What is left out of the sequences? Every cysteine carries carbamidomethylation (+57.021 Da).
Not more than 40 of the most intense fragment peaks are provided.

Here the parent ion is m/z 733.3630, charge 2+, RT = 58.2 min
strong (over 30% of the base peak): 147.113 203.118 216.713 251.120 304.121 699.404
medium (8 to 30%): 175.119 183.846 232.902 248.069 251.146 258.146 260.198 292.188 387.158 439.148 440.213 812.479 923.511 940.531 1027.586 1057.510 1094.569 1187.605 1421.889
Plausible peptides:
- FMCSQLPNEVLK, probability 99%
Mods: only the fixed ones; Elemental formula: C64H104N16O19S2; Precursor mass error: +0.6 ppm; Protein: EH domain containing 4 (EHD4, E1BJV0); Location: 138-149; Protein's organism: Bos taurus; Neutral mass: 1464.711 Da; Residues the ladder does not order: F1-M2, P7-V10
Ion assignments: 699.404 -> y6, 147.113 -> y1, 251.120 -> a2, 1187.605 -> y10, 1027.586 -> y9, 260.198 -> y2, 812.479 -> y7, 439.148 -> b3, 440.213 -> PNEV internal, 923.511 -> y8-NH3, 940.531 -> y8, 248.069 -> CS internal

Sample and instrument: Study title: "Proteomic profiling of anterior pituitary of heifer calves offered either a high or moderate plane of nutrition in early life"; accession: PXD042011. Species: Bos taurus. Proteins were digested with trypsin. Acquisition details: instrument Q Exactive HF, fragmentation HCD.